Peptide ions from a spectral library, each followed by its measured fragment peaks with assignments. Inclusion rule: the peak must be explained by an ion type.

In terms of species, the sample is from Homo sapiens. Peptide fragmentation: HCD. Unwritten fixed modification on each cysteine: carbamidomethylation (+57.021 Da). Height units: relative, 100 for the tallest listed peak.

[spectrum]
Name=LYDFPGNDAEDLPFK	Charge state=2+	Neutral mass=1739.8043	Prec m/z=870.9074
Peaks
120.081; 15 Imm-F
129.103; 5 y1-H2O
136.076; 32 Imm-Y
147.113; 9 y1
245.129; 3 int FP
249.159; 52 a2
277.154; 28 b2
279.098; 12 int YD
294.181; 4 y2
384.152; 10 int PGND
391.234; 36 y3
392.182; 98 b3
426.164; 3 int YDF
504.318; 17 y4
584.230; 12 int PGNDAE
601.790; 28 y11++
602.289; 29 y11++ iso1
619.344; 4 y5
675.317; 8 y12++
748.379; 5 y6
819.416; 9 y7
862.404; 4 parent-NH3++
934.463; 9 y8
1048.492; 4 y9
1105.529; 20 y10
1185.544; 3 y11-NH3
1202.571; 100 y11
1349.641; 9 y12
1464.664; 15 y13
ID confidence: 0.99